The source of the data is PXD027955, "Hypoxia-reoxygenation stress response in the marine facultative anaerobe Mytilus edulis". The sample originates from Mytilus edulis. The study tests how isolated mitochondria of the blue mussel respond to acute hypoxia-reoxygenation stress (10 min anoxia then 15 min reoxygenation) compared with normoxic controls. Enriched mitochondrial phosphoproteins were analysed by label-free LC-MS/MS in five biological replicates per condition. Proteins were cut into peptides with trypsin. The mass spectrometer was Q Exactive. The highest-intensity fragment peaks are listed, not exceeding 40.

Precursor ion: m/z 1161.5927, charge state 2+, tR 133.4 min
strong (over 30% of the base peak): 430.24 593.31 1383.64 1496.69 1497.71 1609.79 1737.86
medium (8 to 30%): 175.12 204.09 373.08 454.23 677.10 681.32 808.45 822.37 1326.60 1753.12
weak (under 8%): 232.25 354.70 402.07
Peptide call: TALDAIQILGGNGYINDYPTGR
Estimated confidence: 0.90
Modifications: none | Theoretical neutral mass: 2321.1652 Da | Mass error: +2.4 ppm | Cleavages seen: 9 of 21 | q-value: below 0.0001 | Measured neutral mass: 2321.171 Da
Peaks accounted for: {"y1+": 175.12, "y4+": 430.24, "b5-H2O+": 454.23, "y5+": 593.31, "b8-H2O+": 808.45, "y7+": 822.37, "y12+": 1326.60, "y13+": 1383.64, "y14+": 1496.69, "y15+": 1609.79, "y16+": 1737.86}